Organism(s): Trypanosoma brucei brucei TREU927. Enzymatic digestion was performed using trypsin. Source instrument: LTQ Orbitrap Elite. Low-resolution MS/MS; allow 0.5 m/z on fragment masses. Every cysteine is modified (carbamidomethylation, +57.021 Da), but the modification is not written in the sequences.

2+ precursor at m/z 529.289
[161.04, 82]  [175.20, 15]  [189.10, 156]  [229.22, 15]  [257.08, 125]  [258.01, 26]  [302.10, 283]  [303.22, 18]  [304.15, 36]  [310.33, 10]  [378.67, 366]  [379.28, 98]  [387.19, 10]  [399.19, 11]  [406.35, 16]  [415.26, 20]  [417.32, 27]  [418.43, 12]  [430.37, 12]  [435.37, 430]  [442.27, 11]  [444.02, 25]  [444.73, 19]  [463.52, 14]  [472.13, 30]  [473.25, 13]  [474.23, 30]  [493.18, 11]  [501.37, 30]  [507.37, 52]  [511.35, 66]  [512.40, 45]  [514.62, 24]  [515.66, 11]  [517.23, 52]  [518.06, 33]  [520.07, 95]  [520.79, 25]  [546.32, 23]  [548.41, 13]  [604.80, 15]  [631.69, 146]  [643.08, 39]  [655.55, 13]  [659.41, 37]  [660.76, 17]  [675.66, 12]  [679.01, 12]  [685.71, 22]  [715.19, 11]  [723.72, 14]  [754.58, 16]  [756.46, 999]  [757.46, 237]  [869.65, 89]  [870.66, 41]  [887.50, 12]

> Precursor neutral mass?
Computed: 1056.563 Da. Method: (m/z − 1.00728) × 2.

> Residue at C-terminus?
Arginine, i.e. R.

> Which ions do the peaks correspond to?
| m/z | ion |
|---|---|
| 161.04 | a2 |
| 189.10 | b2 |
| 302.10 | b3 |
| 304.15 | y2 |
| 378.67 | y6++ |
| 417.32 | y3 |
| 435.37 | y7++ |
| 520.07 | parent-H2O++ |
| 546.32 | y4 |
| 659.41 | y5 |
| 756.46 | y6 |
| 757.46 | y6 isotope |
| 869.65 | y7 |
| 870.66 | y7 isotope |

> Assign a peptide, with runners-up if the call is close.
GMLPLEIER, probability 0.99

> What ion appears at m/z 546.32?
Ion y4 is the peak at m/z 546.32: the last 4 residues (EIER), charge 1+.